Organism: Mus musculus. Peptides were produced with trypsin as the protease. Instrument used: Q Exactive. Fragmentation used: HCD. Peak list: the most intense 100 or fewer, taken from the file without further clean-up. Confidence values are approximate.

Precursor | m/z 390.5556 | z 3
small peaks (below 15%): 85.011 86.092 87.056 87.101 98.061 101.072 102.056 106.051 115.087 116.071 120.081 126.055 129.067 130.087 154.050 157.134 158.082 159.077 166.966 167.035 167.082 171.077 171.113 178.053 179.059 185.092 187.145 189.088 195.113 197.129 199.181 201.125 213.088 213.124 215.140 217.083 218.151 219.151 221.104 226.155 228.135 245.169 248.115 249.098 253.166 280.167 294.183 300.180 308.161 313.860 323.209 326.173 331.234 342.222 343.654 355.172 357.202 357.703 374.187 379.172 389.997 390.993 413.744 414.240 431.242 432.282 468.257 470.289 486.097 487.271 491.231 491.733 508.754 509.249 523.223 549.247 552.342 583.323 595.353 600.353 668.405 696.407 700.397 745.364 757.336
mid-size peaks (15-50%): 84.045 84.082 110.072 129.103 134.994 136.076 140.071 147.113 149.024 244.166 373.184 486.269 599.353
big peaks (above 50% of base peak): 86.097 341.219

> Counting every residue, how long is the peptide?
The peptide is 10 residues long.

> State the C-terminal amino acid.
Lysine, K.

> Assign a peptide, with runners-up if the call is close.
ETLLRTDPPK - firm, 99%

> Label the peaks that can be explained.
147.113: y1 | 244.166: y2 | 341.219: y3 | 171.113: y3++ | 357.202: y6++ | 413.744: y7++ | 470.289: y8++ | 313.860: y8+++ | 129.103: y1-H2O | 130.087: y1-NH3 | 226.155: y2-H2O | 323.209: y3-H2O | 213.088: b2-H2O | 326.173: b3-H2O | 595.353: b5-H2O | 696.407: b6-H2O | 102.056: a1 | 355.172: internal RTD-H2O | 373.184: internal RTD | 486.269: internal LRTD | 84.045: imm. E-H2O | 84.082: imm. K-NH3 | 86.097: imm. L/I | 87.101: imm. L/I isotope | 245.169: y2 isotope | 342.222: y3 isotope | 374.187: internal RTD isotope | 487.271: internal LRTD isotope